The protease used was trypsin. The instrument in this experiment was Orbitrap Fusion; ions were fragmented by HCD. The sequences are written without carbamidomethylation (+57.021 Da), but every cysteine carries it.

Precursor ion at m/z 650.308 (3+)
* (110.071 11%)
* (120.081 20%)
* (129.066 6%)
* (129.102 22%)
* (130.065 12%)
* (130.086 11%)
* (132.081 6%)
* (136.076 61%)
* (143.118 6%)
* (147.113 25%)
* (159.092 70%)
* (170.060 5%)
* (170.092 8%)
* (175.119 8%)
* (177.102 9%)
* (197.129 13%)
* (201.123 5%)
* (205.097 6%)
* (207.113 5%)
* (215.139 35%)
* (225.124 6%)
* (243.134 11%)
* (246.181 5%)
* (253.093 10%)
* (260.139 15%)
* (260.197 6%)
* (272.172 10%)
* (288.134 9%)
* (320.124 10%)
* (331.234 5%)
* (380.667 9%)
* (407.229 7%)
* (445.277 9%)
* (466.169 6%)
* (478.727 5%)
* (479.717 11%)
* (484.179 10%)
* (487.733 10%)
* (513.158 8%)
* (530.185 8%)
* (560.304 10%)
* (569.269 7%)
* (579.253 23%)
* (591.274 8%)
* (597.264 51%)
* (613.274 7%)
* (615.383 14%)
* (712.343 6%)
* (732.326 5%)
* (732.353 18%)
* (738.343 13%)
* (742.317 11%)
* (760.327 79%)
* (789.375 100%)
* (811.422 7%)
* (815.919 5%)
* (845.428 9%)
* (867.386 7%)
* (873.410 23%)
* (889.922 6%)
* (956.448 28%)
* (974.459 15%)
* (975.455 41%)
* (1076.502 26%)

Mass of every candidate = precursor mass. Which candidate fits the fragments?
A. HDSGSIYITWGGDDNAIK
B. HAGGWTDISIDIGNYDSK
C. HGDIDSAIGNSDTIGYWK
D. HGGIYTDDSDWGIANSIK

A fits best. Matches among the b and y ions: 17 for A, 1 for B, 1 for C and 2 for D.

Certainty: 99%
Marked peaks:
* 110.07 = immonium H
* 129.10 = y1-18
* 130.09 = y1-17
* 136.08 = immonium Y
* 147.11 = y1
* 159.09 = immonium W
* 197.13 = IT-18 internal
* 201.12 = SI internal
* 215.14 = IT internal
* 253.09 = b2
* 260.14 = TW-28 internal
* 260.20 = y2
* 288.13 = TW internal
* 331.23 = y3
* 380.67 = b7^2+
* 445.28 = y4
* 466.17 = b5-18
* 478.73 = b9-18^2+
* 479.72 = y9-17^2+
* 484.18 = b5
* 487.73 = b9^2+
* 560.30 = y5
* 569.27 = a6
* 579.25 = b6-18
* 597.26 = b6
* 732.35 = y7
* 742.32 = b7-18
* 760.33 = b7
* 789.38 = y8
* 873.41 = b8
* 956.45 = b9-18
* 974.46 = b9
* 975.46 = y9
* 1076.50 = y10